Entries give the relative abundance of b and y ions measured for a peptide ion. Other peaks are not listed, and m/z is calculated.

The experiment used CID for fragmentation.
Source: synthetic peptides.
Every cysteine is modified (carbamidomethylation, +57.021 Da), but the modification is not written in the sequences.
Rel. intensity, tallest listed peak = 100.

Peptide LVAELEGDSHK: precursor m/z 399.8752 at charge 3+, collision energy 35
147.113 1 y1
186.106 1 y3^2+
213.160 8 b2
272.130 1 y5^2+
284.172 1 y2
284.197 1 b3
336.651 1 y6^2+
371.204 1 y3
393.193 2 y7^2+
413.239 1 b4
457.714 1 y8^2+
486.231 1 y4
493.233 100 y9^2+
526.256 1 b10^2+
526.324 1 b5
542.767 14 y10^2+
543.252 14 y5
655.366 1 b6
672.295 1 y6
712.388 1 b7
785.379 1 y7
827.415 1 b8
914.421 1 y8
914.447 1 b9

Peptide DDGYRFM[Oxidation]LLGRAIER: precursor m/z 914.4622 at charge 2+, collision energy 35
288.083 1 b3
417.246 1 y3
464.290 1 y8^2+
488.283 1 y4
607.247 1 b5
611.342 1 y10^2+
644.384 1 y5
670.824 1 b11^2+
701.405 1 y6
706.343 1 b12^2+
754.315 1 b6
762.885 1 b13^2+
799.435 73 y13^2+
814.489 1 y7
827.406 30 b14^2+
856.949 100 y14^2+
901.351 1 b7
927.573 1 y8
1014.435 1 b8
1074.609 1 y9
1127.519 1 b9
1184.541 1 b10
1221.677 1 y10
1340.642 1 b11
1377.778 1 y11
1411.679 1 b12
1524.763 1 b13
1540.842 1 y12
1597.863 1 y13
1653.805 8 b14

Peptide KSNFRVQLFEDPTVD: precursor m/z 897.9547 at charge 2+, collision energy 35
330.177 1 b3
334.161 1 y3
430.741 1 b7^2+
431.214 38 y4
477.246 1 b4
487.283 1 b8^2+
546.241 5 y5
560.817 1 b9^2+
625.338 3 b10^2+
633.347 4 b5
659.836 1 y11^2+
675.283 3 y6
682.852 26 b11^2+
731.378 3 b12^2+
732.415 8 b6
733.370 1 y12^2+
781.902 19 b13^2+
790.391 1 y13^2+
822.352 21 y7
831.436 92 b14^2+
860.474 11 b7
935.436 3 y8
973.558 16 b8
1063.494 1 y9
1120.626 13 b9
1162.563 1 y10
1249.669 22 b10
1318.664 1 y11
1364.696 100 b11
1461.749 1 b12
1465.732 1 y12
1562.796 1 b13
1579.775 1 y13
1661.865 1 b14
1666.807 2 y14

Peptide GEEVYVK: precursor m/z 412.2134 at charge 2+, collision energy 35
147.113 19 y1
187.071 42 b2
246.181 5 y2
316.114 11 b3
319.181 3 y5^2+
415.182 1 b4
508.313 19 y4
578.246 5 b5
637.356 100 y5
677.314 29 b6
766.398 1 y6

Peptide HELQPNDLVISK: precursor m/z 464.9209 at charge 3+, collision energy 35
147.113 3 y1
174.118 1 y3^2+
190.600 1 b3^2+
234.145 13 y2
254.629 32 b4^2+
267.109 2 b2
280.194 2 y5^2+
303.156 3 b5^2+
337.708 9 y6^2+
347.229 32 y3
360.177 21 b6^2+
380.193 11 b3
394.729 1 y7^2+
417.691 19 b7^2+
443.256 100 y8^2+
446.297 40 y4
474.233 11 b8^2+
507.285 3 y9^2+
508.251 81 b4
523.767 32 b9^2+
559.381 17 y5
563.827 10 y10^2+
580.309 10 b10^2+
605.304 5 b5
623.825 8 b11^2+
628.348 1 y11^2+
674.408 30 y6
719.347 3 b6
788.451 3 y7
834.374 5 b7
885.504 18 y8
947.458 2 b8
1046.526 1 b9

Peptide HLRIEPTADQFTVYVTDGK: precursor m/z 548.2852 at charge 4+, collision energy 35
160.084 1 y3^2+
174.117 1 b4^3+
204.129 12 b3^2+
204.134 12 y2
210.608 1 y4^2+
217.131 3 b5^3+
249.482 2 b6^3+
251.150 2 b2
260.142 3 y5^2+
283.164 1 b7^3+
306.843 1 b8^3+
319.161 15 y3
325.193 4 b5^2+
341.674 16 y6^2+
345.186 2 b9^3+
387.872 6 b10^3+
391.208 8 y7^2+
407.251 3 b3
420.209 21 y4
424.243 4 b7^2+
436.895 16 b11^3+
441.732 8 y8^2+
470.577 75 b12^3+
503.600 14 b13^3+
515.266 26 y9^2+
517.275 14 b9^2+
519.277 41 y5
520.335 29 b4
579.295 8 y10^2+
581.304 25 b10^2+
624.660 38 b16^3+
636.809 4 y11^2+
647.330 4 y17^3+
649.378 13 b5
654.838 44 b11^2+
672.328 6 y12^2+
682.009 2 b18^3+
682.341 100 y6
705.362 51 b12^2+
722.851 7 y13^2+
746.431 15 b6
754.896 59 b13^2+
771.378 2 y14^2+
781.409 25 y7
835.899 3 y15^2+
836.428 13 b14^2+
847.478 1 b7
882.457 10 y8
885.962 3 b15^2+
892.441 1 y16^2+
918.516 1 b8
994.000 1 b17^2+
1022.510 1 b18^2+
1029.525 2 y9
1157.584 1 y10

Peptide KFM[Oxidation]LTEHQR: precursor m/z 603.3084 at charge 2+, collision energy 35
175.119 2 y1
276.171 5 b2
285.143 1 y4^2+
303.178 8 y2
335.667 1 y5^2+
383.694 1 b6^2+
392.209 2 y6^2+
423.206 3 b3
440.236 27 y3
452.223 1 b7^2+
465.727 13 y7^2+
516.253 3 b8^2+
536.290 6 b4
539.261 100 y8^2+
569.279 16 y4
637.338 2 b5
670.327 30 y5
766.380 11 b6
783.411 33 y6
903.439 7 b7
930.446 22 y7
1031.498 7 b8
1077.515 17 y8

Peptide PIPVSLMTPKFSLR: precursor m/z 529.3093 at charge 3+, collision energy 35
175.119 1 y1
211.144 6 b2
288.203 1 y2
308.197 1 b3
374.229 1 y6^2+
375.235 1 y3
407.265 1 b4
424.753 1 y7^2+
494.297 1 b5
546.815 1 y9^2+
590.331 1 y10^2+
639.866 1 y11^2+
650.398 1 y5
688.392 100 y12^2+
706.405 1 b13^2+
738.422 1 b7
744.934 1 y13^2+
747.451 1 y6
839.470 1 b8
848.499 1 y7
979.539 1 y8
1092.623 1 y9
1179.655 1 y10

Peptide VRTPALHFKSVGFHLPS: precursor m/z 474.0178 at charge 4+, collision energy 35
179.116 1 b3^2+
203.103 15 y2
227.126 1 y4^2+
227.642 1 b4^2+
256.177 1 b2
259.157 1 b7^3+
263.161 1 b5^2+
308.180 1 b8^3+
316.187 2 y3
319.703 1 b6^2+
324.515 1 y9^3+
329.171 1 y6^2+
350.878 1 b9^3+
357.224 1 b3
373.538 1 y10^3+
378.706 1 y7^2+
379.889 1 b10^3+
388.232 6 b7^2+
412.912 3 b11^3+
419.224 4 y11^3+
422.222 1 y8^2+
453.246 1 y4
454.277 1 b4
456.919 3 y12^3+
461.767 17 b8^2+
480.598 1 y13^3+
480.942 1 b13^3+
486.269 1 y9^2+
525.314 5 b5
525.814 5 b9^2+
526.628 47 b14^3+
546.631 1 y15^3+
564.323 100 b15^3+
569.330 1 b10^2+
596.674 2 b16^3+
598.665 1 y16^3+
618.864 1 b11^2+
628.333 4 y11^2+
638.398 4 b6
647.375 1 b12^2+
657.336 9 y6
684.875 1 y12^2+
720.909 1 b13^2+
756.404 1 y7
775.457 1 b7
789.439 4 b14^2+
819.444 1 y15^2+
843.436 1 y8
897.494 1 y16^2+
922.526 1 b8
971.531 1 y9
1118.599 1 y10

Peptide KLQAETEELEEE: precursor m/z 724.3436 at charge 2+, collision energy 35
242.186 3 b2
277.103 14 y2
336.190 1 b6^2+
370.245 10 b3
406.146 9 y3
441.282 5 b4
465.232 3 b8^2+
519.230 10 y4
521.774 7 b9^2+
570.325 25 b5
586.296 24 b10^2+
648.272 10 y5
650.817 100 b11^2+
671.372 12 b6
777.315 6 y6
800.415 16 b7
878.363 15 y7
929.457 30 b8
1007.405 5 y8
1042.542 56 b9
1078.442 9 y9
1171.584 87 b10
1206.501 3 y10
1300.627 13 b11
1319.585 4 y11

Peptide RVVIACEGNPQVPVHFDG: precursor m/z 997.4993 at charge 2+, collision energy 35
338.135 1 y3
355.245 1 b3
468.329 2 b4
475.194 14 y4
498.251 1 y9^2+
500.256 2 b9^2+
539.366 2 b5
555.272 1 y10^2+
648.304 4 y12^2+
662.346 1 b12^2+
671.315 46 y6
699.397 2 b6
710.872 1 b13^2+
760.406 1 b14^2+
770.383 6 y7
820.380 4 y15^2+
828.936 32 b15^2+
869.914 2 y16^2+
885.461 3 b8
898.442 1 y8
902.470 19 b16^2+
919.449 2 y17^2+
959.983 33 b17^2+
999.504 1 b9
1096.557 1 b10
1109.537 1 y10
1166.559 3 y11
1224.615 9 b11
1295.601 21 y12
1323.684 100 b12
1420.737 1 b13
1455.632 1 y13
1519.805 20 b14
1526.669 2 y14
1639.753 1 y15
1738.822 1 y16
1837.890 1 y17

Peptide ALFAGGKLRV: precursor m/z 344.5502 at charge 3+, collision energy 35
118.086 1 y1
185.128 16 b2
194.139 1 y3^2+
258.187 1 y4^2+
274.187 1 y2
286.698 1 y5^2+
315.208 1 y6^2+
323.190 1 b7^2+
332.197 1 b3
350.727 1 y7^2+
387.271 1 y3
403.234 1 b4
424.261 100 y8^2+
460.255 1 b5
480.803 7 y9^2+
515.366 1 y4
517.277 1 b6
572.388 1 y5
629.409 1 y6
700.446 1 y7
847.515 1 y8